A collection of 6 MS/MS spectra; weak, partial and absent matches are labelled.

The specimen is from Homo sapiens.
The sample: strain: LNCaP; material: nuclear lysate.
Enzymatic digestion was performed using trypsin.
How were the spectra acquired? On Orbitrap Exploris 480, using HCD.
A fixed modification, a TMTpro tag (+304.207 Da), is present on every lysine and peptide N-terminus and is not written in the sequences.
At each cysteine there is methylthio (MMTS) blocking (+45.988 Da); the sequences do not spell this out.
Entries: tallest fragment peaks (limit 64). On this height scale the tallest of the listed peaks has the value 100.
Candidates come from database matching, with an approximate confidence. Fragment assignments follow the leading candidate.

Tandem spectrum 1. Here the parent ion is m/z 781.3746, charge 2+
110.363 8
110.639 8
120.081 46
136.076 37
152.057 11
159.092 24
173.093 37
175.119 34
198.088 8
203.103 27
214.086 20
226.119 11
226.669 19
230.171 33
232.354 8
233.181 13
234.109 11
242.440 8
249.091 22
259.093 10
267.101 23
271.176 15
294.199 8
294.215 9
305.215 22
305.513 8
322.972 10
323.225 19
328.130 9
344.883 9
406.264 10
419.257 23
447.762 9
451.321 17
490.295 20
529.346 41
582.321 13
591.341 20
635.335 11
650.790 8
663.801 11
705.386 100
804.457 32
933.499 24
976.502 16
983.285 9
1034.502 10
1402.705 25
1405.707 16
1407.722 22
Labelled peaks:
120.081  Imm-F
203.103  y_2-64
249.091  y_2-18
267.101  y_2
305.215  whole tag
419.257  b_1
490.295  b_2
591.341  b_3
705.386  b_4
804.457  b_5
933.499  b_6
Proposed sequence: NATNVEQSFM[Oxidation]T (secure, 99%)
Molecular formula: C59[13C]7H105N15[15N]2O24S
Calculated mass: 1560.7415 Da
Neutral mass: 1560.735 Da
Peptide ends: one end was not made by the enzyme

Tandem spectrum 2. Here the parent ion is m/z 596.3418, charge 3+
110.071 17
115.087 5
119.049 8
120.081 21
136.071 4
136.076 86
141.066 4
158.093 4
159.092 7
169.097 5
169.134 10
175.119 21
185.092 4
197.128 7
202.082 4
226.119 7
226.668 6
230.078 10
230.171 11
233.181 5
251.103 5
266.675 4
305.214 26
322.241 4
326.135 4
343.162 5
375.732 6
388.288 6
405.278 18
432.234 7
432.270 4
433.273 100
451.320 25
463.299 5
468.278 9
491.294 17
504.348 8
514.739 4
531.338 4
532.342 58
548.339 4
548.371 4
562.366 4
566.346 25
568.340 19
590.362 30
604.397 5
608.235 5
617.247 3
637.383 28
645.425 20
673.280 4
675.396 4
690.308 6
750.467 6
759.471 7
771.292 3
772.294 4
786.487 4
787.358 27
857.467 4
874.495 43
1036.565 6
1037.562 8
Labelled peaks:
136.076  Imm-Y
202.082  internal-ND-28
230.078  internal-ND
305.214  whole tag
343.162  internal-LND
405.278  a_1
433.273  b_1
451.320  y_1
504.348  a_2
532.342  b_2
548.339  y_2-18
566.346  y_2
637.383  y_3
645.425  b_3
750.467  y_4
759.471  b_4
857.467  b_5-17
874.495  b_5
1037.562  b_6
Proposed sequence: QVLNDYLADK (secure, 99%)
Molecular formula: C68[13C]14H133N15[15N]4O24
Calculated mass: 1786.0122 Da
Neutral mass: 1786.004 Da
Peptide ends: one end was not made by the enzyme

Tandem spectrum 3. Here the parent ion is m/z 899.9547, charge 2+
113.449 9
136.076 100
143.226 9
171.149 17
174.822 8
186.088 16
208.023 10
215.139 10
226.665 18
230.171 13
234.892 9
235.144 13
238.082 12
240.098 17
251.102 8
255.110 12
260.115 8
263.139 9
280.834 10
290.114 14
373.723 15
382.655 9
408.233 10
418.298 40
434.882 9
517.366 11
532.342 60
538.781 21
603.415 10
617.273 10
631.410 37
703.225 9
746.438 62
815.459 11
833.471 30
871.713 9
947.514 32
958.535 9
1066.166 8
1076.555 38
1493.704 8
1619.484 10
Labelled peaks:
136.076  Imm-Y
186.088  internal-QG
235.144  internal-YV-28
251.102  internal-SY
263.139  internal-YV
418.298  b_1
532.342  b_2
603.415  a_3
631.410  b_3
746.438  b_4
815.459  b_5-18
833.471  b_5
947.514  b_6
1076.555  b_7
Proposed sequence: LNVDSNEQGSYVVA (secure, 99%)
Molecular formula: C71[13C]7H124N18[15N]2O28
Calculated mass: 1797.9069 Da
Neutral mass: 1797.895 Da
Peptide ends: one end was not made by the enzyme

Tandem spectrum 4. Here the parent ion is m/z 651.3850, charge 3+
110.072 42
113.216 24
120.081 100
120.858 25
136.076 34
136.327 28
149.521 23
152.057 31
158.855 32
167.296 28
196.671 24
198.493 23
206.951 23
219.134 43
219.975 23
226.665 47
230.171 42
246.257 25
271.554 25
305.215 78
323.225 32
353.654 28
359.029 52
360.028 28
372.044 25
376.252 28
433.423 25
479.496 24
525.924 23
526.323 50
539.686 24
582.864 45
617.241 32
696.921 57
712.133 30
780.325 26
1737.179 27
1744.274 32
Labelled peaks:
219.134  y_2
305.215  whole tag
376.252  b_1
526.323  b_4^2
582.864  b_5^2
696.921  b_7^2
Proposed sequence: AKNEILDEVISL (probable, 85%)
Molecular formula: C75[13C]14H152N16[15N]4O27
Calculated mass: 1951.1487 Da
Neutral mass: 1951.133 Da
Peptide ends: one end was not made by the enzyme

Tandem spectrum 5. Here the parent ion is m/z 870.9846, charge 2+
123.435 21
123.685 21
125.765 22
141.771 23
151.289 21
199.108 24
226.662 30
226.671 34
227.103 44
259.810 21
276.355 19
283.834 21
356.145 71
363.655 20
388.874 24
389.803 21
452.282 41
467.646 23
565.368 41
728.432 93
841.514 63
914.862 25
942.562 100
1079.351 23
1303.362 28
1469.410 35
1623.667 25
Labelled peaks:
356.145  internal-PEE
452.282  b_1
565.368  b_2
728.432  b_3
841.514  b_4
942.562  b_5
Proposed sequence: FIYITPEELAAVA (favoured, 75%)
Neutral mass: 1739.955 Da

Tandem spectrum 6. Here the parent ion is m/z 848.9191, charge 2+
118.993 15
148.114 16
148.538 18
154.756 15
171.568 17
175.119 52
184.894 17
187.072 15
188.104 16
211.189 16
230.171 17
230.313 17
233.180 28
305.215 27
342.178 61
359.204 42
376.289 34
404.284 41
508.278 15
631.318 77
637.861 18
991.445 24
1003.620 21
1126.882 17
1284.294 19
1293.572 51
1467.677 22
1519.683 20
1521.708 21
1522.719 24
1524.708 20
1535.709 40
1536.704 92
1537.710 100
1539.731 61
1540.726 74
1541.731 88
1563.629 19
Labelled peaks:
175.119  y_1
305.215  whole tag
342.178  y_3-17
359.204  y_3
376.289  a_1
404.284  b_1
631.318  y_6
991.445  y_10
1293.572  y_13
1522.719  b_13
Proposed sequence: VSNTSSGEGSQPSR (favoured, 80%)
Neutral mass: 1695.824 Da